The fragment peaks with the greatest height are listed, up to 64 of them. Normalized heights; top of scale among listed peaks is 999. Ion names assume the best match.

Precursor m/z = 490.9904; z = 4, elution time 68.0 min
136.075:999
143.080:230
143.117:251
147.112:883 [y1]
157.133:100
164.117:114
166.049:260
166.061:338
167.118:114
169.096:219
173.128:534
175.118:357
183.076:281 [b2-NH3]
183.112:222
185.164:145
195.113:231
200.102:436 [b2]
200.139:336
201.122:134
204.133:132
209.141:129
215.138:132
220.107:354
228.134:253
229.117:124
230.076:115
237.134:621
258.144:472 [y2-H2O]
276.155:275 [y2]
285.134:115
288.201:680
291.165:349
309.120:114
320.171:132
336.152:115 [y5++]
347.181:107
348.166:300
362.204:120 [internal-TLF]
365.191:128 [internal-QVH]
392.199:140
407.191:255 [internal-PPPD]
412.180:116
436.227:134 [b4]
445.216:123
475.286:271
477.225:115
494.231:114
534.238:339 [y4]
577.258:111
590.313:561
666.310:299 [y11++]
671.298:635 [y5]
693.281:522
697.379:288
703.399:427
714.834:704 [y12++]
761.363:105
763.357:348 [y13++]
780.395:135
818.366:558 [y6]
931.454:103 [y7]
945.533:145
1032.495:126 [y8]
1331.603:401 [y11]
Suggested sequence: AQVHPPPDSTLFHEEEK
Reliability: near certain
Modified residues: none | Monoisotopic mass: 1959.9327 Da | Precursor mass error: -0.1 ppm | Source protein: Tricalbin-3 (TCB3, Q03640) | Location: 6-22 | Protein's organism: Saccharomyces cerevisiae | Order not fixed by the main ion series: A1-Q2, V3-H4, P7-S9

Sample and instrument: Material from Saccharomyces cerevisiae was analysed. Conditions of this sample: material: whole cell lysate, affinity pulldown eluate; medium: YPD; time: mid-exponential phase. Peptides were generated by digestion with trypsin. MS used: Q Exactive.